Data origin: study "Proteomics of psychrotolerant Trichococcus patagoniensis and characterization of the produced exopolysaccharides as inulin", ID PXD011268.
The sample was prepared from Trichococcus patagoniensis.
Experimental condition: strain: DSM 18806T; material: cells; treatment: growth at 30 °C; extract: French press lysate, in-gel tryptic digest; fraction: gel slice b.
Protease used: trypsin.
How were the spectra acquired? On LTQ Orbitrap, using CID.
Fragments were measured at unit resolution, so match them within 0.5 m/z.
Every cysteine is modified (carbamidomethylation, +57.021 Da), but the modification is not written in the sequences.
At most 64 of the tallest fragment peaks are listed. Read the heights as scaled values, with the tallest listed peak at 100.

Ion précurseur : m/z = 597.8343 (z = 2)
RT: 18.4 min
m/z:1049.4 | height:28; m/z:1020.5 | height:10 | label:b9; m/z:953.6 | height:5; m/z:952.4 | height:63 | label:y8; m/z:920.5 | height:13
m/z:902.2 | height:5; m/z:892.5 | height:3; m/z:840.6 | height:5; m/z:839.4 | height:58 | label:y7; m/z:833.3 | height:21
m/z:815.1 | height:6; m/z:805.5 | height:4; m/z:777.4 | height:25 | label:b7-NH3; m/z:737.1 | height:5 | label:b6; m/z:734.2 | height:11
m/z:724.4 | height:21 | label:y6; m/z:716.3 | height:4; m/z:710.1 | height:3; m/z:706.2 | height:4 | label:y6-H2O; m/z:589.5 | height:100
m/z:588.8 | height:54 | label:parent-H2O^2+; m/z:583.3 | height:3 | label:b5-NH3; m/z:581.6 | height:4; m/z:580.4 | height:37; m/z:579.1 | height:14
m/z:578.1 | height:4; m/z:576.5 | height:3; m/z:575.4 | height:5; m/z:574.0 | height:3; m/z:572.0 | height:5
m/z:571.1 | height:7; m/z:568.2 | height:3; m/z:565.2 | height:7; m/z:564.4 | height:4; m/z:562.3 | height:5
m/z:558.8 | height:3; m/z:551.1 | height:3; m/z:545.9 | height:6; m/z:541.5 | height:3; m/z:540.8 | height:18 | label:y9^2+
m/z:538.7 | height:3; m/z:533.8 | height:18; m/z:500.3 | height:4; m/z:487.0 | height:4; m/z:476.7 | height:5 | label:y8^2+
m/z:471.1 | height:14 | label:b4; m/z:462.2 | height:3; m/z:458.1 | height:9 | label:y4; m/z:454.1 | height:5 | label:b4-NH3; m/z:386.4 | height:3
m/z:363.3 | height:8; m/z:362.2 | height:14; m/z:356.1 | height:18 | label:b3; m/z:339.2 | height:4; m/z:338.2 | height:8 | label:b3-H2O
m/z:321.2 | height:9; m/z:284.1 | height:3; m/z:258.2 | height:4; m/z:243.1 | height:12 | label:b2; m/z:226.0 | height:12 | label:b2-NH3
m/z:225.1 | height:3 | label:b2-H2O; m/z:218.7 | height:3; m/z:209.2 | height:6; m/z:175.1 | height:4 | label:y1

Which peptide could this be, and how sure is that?
NKLDEHGLLR, probability 99%

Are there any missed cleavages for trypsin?
Count: 1. Location: after K2.

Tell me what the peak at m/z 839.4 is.
Identity of m/z 839.4: y7 - the last 7 residues (DEHGLLR), charge 1+.

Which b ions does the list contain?
b2, b3, b4, b6 and b9.

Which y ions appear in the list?
y1, y4, y6, y7, y8 and y9.